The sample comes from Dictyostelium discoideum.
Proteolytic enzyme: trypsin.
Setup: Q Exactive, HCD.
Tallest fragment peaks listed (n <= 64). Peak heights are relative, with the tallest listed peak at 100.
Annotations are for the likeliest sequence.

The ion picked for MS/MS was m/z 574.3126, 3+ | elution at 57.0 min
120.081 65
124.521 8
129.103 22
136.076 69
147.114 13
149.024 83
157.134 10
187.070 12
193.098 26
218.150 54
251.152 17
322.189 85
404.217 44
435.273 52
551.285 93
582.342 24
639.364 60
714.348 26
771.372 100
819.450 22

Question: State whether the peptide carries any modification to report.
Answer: No, none to report.

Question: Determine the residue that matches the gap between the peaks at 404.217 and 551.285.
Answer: It works out to 147.068, which fits phenylalanine (F) (residue mass 147.068).

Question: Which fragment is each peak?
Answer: imm. F 120.081; y1-H2O 129.103; imm. Y 136.076; y1 147.114; a2 157.134; internal GE 187.070; y2 218.150; internal LH 251.152; b3 322.189; y4 404.217; b4 435.273; y5 551.285; b5 582.342; b6 639.364; y6 714.348; y7 771.372; b8-H2O 819.450

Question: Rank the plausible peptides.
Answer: ALHLFGPTLGYFGEAK (prob. 99%)

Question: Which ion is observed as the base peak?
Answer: Assignment for m/z 771.372: y7, i.e. the last 7 residues (GYFGEAK), charge 1+.